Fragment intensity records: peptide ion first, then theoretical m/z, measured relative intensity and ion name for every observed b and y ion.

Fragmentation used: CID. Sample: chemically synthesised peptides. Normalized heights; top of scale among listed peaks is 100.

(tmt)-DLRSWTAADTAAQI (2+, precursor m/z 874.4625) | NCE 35
808.915[100] "b13^2"
623.325[73] "b9^2"
744.886[48] "b12^2"
709.367[32] "b11^2"
673.849[12] "b10^2"
345.197[11] "b1"
1245.642[11] "b9"
1403.728[11] "y13"
1488.764[9] "b12"
614.382[8] "b3"
565.811[5] "b8^2"
1417.727[5] "b11"
1130.616[4] "b8"
760.384[3] "y8"
1059.578[3] "b7"
530.293[2] "b7^2"
701.414[2] "b4"
887.494[2] "b5"
988.541[2] "b6"
1346.690[2] "b10"
458.281[1] "b2"
645.826[1] "y12^2"
1290.644[1] "y12"

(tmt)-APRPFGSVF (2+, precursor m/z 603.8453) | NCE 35
906.483[100] "y8"
521.306[84] "b8^2"
471.772[57] "b7^2"
301.207[37] "b1"
554.361[20] "b3"
653.329[18] "y6"
942.536[11] "b7"
1041.604[9] "b8"
399.745[8] "b5^2"
428.256[6] "b6^2"
265.155[5] "y2"
855.504[3] "b6"
398.260[2] "b2"
326.211[1] "b4^2"
409.208[1] "y4"
798.482[1] "b5"
809.430[1] "y7"

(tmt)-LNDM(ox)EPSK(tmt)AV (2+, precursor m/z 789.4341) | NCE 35
572.324[100] "b3"
730.466[80] "y5"
1006.544[40] "y7"
695.376[30] "b8^2"
848.402[20] "b5"
343.254[10] "b1"

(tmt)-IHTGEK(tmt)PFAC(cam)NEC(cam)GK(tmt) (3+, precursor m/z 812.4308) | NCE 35
1047.019[100] "y14^2"
978.490[58] "y13^2"
927.966[44] "y12^2"
834.934[42] "y10^2"
562.845[38] "b6^2"
1311.602[37] "y9"
767.425[24] "b5"
593.328[23] "y3"
684.906[23] "b8^2"
720.424[23] "b9^2"
836.413[23] "y5"
343.254[19] "b1"
857.461[19] "b11^2"
996.444[19] "y6"
921.982[17] "b12^2"
722.370[16] "y4"
1067.481[15] "y7"
480.313[14] "b2"
899.455[11] "y11^2"
433.297[10] "y2"
800.440[9] "b10^2"
1124.683[9] "b6"
1030.508[8] "b14^2"
581.361[7] "b3"
656.305[7] "y9^2"
1001.998[6] "b13^2"
376.276[5] "y1"
611.371[3] "b7^2"
638.382[3] "b4"
1214.550[3] "y8"
607.778[2] "y8^2"
1439.841[2] "b9"
1668.860[2] "y10"
418.710[1] "y5^2"
498.726[1] "y6^2"

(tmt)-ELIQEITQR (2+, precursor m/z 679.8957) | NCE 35
842.482[100] "b5"
517.309[64] "y4"
585.381[53] "b3"
955.566[53] "b6"
1000.579[52] "y8"
472.297[46] "b2"
359.213[40] "b1"
887.495[40] "y7"
774.410[36] "y6"
713.440[34] "b4"
1056.614[21] "b7"
1184.672[20] "b8"
646.352[15] "y5"
404.225[10] "y3"
444.251[8] "y7^2"
303.178[3] "y2"

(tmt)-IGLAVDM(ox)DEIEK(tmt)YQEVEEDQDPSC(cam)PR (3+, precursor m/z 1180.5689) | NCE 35
1462.710[100] "b21^2"
616.287[80] "y5"
1341.167[33] "b19^2"
798.492[17] "b6"
859.373[17] "y7"
1240.576[15] "y18^2"
1054.991[11] "y15^2"
1154.611[11] "b16^2"
1371.607[11] "y20^2"
1431.724[11] "b11"
1060.555[9] "b8"
1105.077[9] "b15^2"
1219.132[9] "b17^2"
1040.555[7] "b14^2"
1283.654[7] "b18^2"
1331.553[7] "y11"
1599.226[7] "y25^2"
584.397[4] "b4"
683.465[4] "b5"
894.995[4] "b12^2"
974.400[4] "y8"
976.526[4] "b13^2"
1103.442[4] "y9"
1232.485[4] "y10"
1460.596[4] "y12"
513.360[2] "b3"
945.528[2] "b7"
1119.513[2] "y16^2"
1405.196[2] "b20^2"
1634.768[2] "b24^2"

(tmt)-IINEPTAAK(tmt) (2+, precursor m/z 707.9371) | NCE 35
699.424[100] "b4"
716.450[74] "y5"
1072.620[39] "y8"
959.536[36] "y7"
343.254[33] "b1"
456.338[21] "b2"
570.381[21] "b3"
376.276[19] "y1"
447.313[12] "y2"
845.493[12] "y6"
1039.599[11] "b8"
518.350[8] "y3"
968.561[7] "b7"
619.398[5] "y4"
897.524[5] "b6"
796.477[2] "b5"

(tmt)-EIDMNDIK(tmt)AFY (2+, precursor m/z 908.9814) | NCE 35
947.434[100] "b6"
587.324[93] "b3"
818.444[89] "b10^2"
870.529[83] "y5"
744.910[76] "b9^2"
1230.639[75] "y8"
709.392[65] "b8^2"
757.445[24] "y4"
1345.666[21] "y9"
359.213[20] "b1"
1060.518[18] "b7"
1458.750[17] "y10"
1099.599[13] "y7"
472.297[12] "b2"
832.407[12] "b5"
718.364[10] "b4"
985.556[10] "y6"

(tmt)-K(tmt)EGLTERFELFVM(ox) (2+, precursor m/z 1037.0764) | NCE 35
954.553[100] "b12^2"
905.019[67] "b11^2"
774.943[39] "b9^2"
716.471[17] "b2"
831.485[17] "b10^2"
587.428[11] "b1"
957.486[11] "y7"
987.624[11] "b5"
1116.667[11] "b6"
1357.682[6] "y11"

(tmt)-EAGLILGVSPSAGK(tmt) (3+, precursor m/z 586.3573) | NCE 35
688.419[100] "y5"
433.297[91] "y2"
344.713[58] "y5^2"
388.229[36] "y6^2"
775.451[36] "y6"
982.613[34] "b8"
1069.646[33] "b9"
713.440[23] "b5"
376.276[20] "y1"
504.334[19] "y3"
883.545[17] "b7"
826.524[14] "b6"
466.274[11] "y8^2"
664.411[11] "y12^2"
591.366[9] "y4"
699.930[9] "y13^2"
487.271[6] "b3"
579.358[6] "y10^2"
430.250[5] "b2"
437.763[5] "y7^2"
522.816[5] "y9^2"
600.355[5] "b4"
359.213[2] "b1"
874.520[2] "y7"
931.541[2] "y8"

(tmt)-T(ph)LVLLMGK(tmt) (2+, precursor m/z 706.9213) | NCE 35
790.506[100] "y5"
1002.658[76] "y7"
564.338[68] "y3"
677.422[66] "y4"
623.337[65] "b3"
433.297[57] "y2"
889.574[43] "y6"
849.505[40] "b5"
736.421[37] "b4"
411.184[28] "b1"
980.545[23] "b6"
376.276[20] "y1"
501.833[15] "y7^2"
524.268[11] "b2"
1037.567[6] "b7"
445.291[2] "y6^2"

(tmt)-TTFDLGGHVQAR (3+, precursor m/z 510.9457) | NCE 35
419.238[100] "y8^2"
694.361[72] "b4"
473.283[28] "y4"
362.696[22] "y7^2"
678.859[20] "b11^2"
724.385[16] "y7"
374.215[15] "y3"
305.675[14] "y5^2"
529.777[14] "b8^2"
334.185[12] "y6^2"
579.334[11] "b3"
175.119[10] "y1"
643.341[9] "b10^2"
921.488[9] "b7"
667.363[8] "y6"
476.752[7] "y9^2"
610.342[7] "y5"
807.445[7] "b5"
432.266[6] "b2"
864.466[6] "b6"
550.286[4] "y10^2"
246.156[3] "y2"
600.810[3] "y11^2"
331.218[2] "b1"
837.469[1] "y8"

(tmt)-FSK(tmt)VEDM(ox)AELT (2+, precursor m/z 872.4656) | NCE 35
756.394[100] "b9^2"
812.936[95] "b10^2"
582.837[60] "b6^2"
691.873[13] "b8^2"
656.355[12] "b7^2"
1164.667[12] "b6"
525.323[8] "b5^2"
1049.640[7] "b5"
821.529[5] "b3"
920.597[4] "b4"
580.265[1] "y5"
824.334[1] "y7"
1311.702[1] "b7"
1382.739[1] "b8"